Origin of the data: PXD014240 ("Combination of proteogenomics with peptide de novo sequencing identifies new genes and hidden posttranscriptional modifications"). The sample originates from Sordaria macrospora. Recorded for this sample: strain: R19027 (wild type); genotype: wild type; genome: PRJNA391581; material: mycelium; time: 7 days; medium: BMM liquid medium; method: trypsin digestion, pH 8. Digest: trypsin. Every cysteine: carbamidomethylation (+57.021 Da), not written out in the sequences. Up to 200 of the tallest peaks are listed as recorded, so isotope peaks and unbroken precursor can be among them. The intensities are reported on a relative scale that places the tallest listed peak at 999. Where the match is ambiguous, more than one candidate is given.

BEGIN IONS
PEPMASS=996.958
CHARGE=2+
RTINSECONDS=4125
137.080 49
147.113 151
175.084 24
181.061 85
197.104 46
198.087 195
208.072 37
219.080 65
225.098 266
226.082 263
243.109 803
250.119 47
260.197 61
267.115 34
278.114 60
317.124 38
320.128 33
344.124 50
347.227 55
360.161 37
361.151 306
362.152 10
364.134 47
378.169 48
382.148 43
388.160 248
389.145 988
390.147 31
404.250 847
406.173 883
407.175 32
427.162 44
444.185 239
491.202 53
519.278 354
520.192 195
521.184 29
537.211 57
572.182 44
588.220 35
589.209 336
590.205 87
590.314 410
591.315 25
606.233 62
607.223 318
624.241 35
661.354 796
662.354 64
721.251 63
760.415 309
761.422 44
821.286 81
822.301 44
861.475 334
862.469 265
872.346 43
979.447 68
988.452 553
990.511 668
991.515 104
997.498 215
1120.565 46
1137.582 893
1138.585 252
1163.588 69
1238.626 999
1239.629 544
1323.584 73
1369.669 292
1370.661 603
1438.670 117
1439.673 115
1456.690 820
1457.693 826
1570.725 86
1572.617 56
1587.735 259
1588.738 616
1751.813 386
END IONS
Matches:
  QNYMSMTFETVAADGSIK | high, 99%
Modifications: none | Cleavages seen: 16 of 17 | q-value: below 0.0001 | Taxon: Sordaria macrospora | Neutral mass: 1991.901 Da
Peaks accounted for: y1 at 147.11; internal MS at 219.08; b2-H2O at 225.10; b2-NH3 at 226.08; b2 at 243.11; internal NY-CO at 250.12; y2 at 260.20; internal NY at 278.11; internal SMT at 320.13; y3 at 347.23; internal TFE at 378.17; b3-H2O at 388.16; b3-NH3 at 389.15; b3-NH3 isotope at 390.15; y4 at 404.25; b3 at 406.17; b3 isotope at 407.18; y5 at 519.28; b4 at 537.21; y6 at 590.31; y6 isotope at 591.32; b5-H2O at 606.23; b5-NH3 at 607.22; b5 at 624.24; y7 at 661.35; y7 isotope at 662.35; y8 at 760.42; y8 isotope at 761.42; y9 at 861.48; precursor-NH3 2+ at 988.45; y10 at 990.51; y10 isotope at 991.52; y11 at 1137.58; y11 isotope at 1138.59; y12 at 1238.63; y12 isotope at 1239.63; y13 at 1369.67; y14 at 1456.69; y14 isotope at 1457.69; y15-NH3 at 1570.73; y15 at 1587.74